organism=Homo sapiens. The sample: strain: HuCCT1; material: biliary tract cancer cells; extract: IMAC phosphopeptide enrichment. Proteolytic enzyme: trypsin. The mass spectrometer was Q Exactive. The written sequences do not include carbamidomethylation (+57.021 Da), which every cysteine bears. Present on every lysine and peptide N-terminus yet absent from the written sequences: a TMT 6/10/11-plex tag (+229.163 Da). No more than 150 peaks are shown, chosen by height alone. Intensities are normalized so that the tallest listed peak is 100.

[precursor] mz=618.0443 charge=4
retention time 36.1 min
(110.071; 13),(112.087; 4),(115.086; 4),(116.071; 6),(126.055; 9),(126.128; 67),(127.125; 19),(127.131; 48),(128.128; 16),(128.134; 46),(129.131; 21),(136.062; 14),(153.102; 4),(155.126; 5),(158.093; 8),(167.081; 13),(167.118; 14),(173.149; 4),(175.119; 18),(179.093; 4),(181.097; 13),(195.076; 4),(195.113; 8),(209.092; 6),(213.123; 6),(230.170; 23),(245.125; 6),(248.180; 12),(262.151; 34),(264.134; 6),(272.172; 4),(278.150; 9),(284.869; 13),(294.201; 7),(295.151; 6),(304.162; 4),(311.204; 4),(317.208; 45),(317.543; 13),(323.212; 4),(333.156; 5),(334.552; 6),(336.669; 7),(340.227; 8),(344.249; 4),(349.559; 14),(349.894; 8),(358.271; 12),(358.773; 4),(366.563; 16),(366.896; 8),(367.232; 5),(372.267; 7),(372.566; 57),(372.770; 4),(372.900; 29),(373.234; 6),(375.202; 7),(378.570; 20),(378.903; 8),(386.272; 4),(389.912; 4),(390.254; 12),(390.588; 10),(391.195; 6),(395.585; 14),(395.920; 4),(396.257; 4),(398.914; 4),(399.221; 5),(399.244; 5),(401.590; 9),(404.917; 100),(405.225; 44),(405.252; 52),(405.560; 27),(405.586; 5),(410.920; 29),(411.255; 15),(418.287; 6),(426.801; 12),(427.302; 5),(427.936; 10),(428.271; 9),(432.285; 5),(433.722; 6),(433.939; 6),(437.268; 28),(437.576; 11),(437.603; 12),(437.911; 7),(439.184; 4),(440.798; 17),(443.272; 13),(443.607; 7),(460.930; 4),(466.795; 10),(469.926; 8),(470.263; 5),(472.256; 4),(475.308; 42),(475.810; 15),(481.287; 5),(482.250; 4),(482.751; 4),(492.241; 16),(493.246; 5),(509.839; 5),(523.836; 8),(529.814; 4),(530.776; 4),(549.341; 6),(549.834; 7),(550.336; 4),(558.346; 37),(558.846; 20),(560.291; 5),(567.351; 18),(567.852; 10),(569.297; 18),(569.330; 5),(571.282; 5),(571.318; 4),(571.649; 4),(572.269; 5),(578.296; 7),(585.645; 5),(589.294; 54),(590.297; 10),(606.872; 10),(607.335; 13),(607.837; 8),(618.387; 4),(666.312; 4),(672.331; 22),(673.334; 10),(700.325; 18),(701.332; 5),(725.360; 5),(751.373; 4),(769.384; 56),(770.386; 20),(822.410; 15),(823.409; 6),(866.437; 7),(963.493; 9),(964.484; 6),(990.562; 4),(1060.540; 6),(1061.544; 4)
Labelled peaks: y_1 at 175.119, y_2 at 262.151, y_3 at 391.195, y_4 at 492.241, y_5 at 589.294, y_5++ at 295.151, b_1 at 386.272, b_2++ at 372.267, b_3++ at 440.798, b_3+++ at 294.201, y_1-NH3 at 158.093, y_2-NH3 at 245.125, y_5-H2O at 571.282, y_5-NH3 at 572.269, y_6-H3PO4 at 672.331, y_6-H3PO4++ at 336.669, y_7-H3PO4 at 769.384, y_8-H3PO4 at 866.437, y_8-H3PO4++ at 433.722, y_9-H3PO4 at 963.493, y_9-H3PO4++ at 482.250, y_10-H3PO4 at 1060.540, y_10-H3PO4++ at 530.776, b_3-NH3++ at 432.285, b_4-H3PO4++ at 475.308, b_5-H3PO4++ at 523.836, b_6-H3PO4++ at 607.335, H immonium at 110.071, R-NH3 immonium at 112.087, cleaved tag at 230.170, tag reporter at 126.128, tag reporter at 127.125, tag reporter at 127.131, tag reporter at 128.128, tag reporter at 128.134, tag reporter at 129.131, b_2++ isotope at 372.770, b_4-H3PO4++ isotope at 475.810, y_9-H3PO4++ isotope at 482.751, y_4 isotope at 493.246, y_5 isotope at 590.297, b_6-H3PO4++ isotope at 607.837, y_6-H3PO4 isotope at 673.334, y_7-H3PO4 isotope at 770.386, y_10-H3PO4 isotope at 1061.544
First choice: RKHS(+79.97)PS(+79.97)PPPPT(+79.97)PTESR (confidence 99%)
PTMs: phosphorylation on S4, phosphorylation on S6 and phosphorylation on T11
Precursor error: +2.4 ppm
Share of listed intensity explained: 38%
Bond coverage: 8 of 15
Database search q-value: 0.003
Source protein: SWI/SNF complex subunit SMARCC1 (SMARCC1, Q92922)
Protein positions: 325-340
Taxon: Homo sapiens
Measured neutral mass: 2468.148 Da